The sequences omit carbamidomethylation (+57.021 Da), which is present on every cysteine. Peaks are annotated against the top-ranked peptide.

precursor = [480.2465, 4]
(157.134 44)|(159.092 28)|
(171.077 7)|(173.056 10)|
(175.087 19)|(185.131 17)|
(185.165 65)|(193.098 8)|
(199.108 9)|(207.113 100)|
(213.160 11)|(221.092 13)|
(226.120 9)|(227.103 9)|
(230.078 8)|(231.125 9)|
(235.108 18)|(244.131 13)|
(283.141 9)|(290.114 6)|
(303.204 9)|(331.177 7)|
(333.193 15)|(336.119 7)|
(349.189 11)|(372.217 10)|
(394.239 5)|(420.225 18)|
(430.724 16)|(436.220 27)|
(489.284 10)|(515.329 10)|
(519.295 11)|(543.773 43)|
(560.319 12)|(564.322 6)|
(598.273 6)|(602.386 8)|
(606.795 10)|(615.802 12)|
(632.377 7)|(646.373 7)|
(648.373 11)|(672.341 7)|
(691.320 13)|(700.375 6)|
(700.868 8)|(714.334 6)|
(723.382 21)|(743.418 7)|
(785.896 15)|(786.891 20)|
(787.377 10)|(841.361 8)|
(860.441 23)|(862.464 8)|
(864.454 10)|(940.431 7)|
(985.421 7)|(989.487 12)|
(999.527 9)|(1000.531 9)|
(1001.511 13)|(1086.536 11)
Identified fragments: y2 +WK at 333.193; y3 +S at 420.225; y4 +V at 519.295; y5 +L at 632.377; y7 +TE at 862.464; y8 +H at 999.527; y9^2+ +K at 564.322; y14^2+ at 785.896; b2 +IA at 185.131; y6-H2O at 743.418; a2 at 157.134; int(GDG) at 230.078; int(YGD) at 336.119; imm. W at 159.092; y8 M+1 at 1000.531
Interpretation: IAYGDGVDKHTELVSWK
Assignment confidence: 0.99
Runners-up: nothing close
Mods: none
Molecular formula: C87H132N22O27
Calculated mass: 1916.9632 Da
Cleavages seen: 9 of 16
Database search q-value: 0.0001

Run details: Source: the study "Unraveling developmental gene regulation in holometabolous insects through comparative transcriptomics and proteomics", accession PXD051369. The material is from Bombyx mori. The sample: material: whole animal; time: egg, freshly laid (white); stage: egg. Protease used: trypsin. Mass spectrometer Orbitrap Exploris 480, fragmentation HCD.